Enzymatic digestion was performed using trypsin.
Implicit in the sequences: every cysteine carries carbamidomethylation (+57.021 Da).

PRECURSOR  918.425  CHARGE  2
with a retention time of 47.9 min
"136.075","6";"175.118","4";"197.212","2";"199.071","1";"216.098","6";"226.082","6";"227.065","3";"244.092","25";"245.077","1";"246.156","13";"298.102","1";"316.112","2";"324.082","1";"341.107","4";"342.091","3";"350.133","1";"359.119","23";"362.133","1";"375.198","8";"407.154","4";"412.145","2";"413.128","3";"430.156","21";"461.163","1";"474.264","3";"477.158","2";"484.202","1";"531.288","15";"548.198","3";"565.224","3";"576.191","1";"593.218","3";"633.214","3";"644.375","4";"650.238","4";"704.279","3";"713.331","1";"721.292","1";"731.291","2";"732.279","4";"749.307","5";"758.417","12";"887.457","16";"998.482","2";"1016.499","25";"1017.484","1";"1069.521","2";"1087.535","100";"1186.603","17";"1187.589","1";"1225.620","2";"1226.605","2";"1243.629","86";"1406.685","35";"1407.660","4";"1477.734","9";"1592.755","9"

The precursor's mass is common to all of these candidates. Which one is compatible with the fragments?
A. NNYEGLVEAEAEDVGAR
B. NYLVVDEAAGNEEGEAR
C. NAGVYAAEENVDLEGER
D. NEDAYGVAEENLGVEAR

The answer is D, NEDAYGVAEENLGVEAR.

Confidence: 0.99
Explained peaks: 136.075 [imm. Y], 175.118 [y1], 216.098 [a2], 226.082 [b2-H2O], 227.065 [b2-NH3], 244.092 [b2], 245.077 [internal-ED], 246.156 [y2], 298.102 [internal-EDA-H2O], 316.112 [internal-EDA], 341.107 [b3-H2O], 342.091 [b3-NH3], 350.133 [internal-DAY], 359.119 [b3], 375.198 [y3], 407.154 [internal-DAYG], 412.145 [b4-H2O], 413.128 [b4-NH3], 430.156 [b4], 474.264 [y4], 531.288 [y5], 565.224 [a5], 576.191 [b5-NH3], 593.218 [b5], 633.214 [b6-NH3], 644.375 [y6], 650.238 [b6], 731.291 [b7-H2O], 732.279 [b7-NH3], 749.307 [b7], 758.417 [y7], 887.457 [y8], 998.482 [y9-H2O], 1016.499 [y9], 1069.521 [y10-H2O], 1087.535 [y10], 1186.603 [y11], 1225.620 [y12-H2O], 1226.605 [y12-NH3], 1243.629 [y12], 1406.685 [y13], 1477.734 [y14], 1592.755 [y15]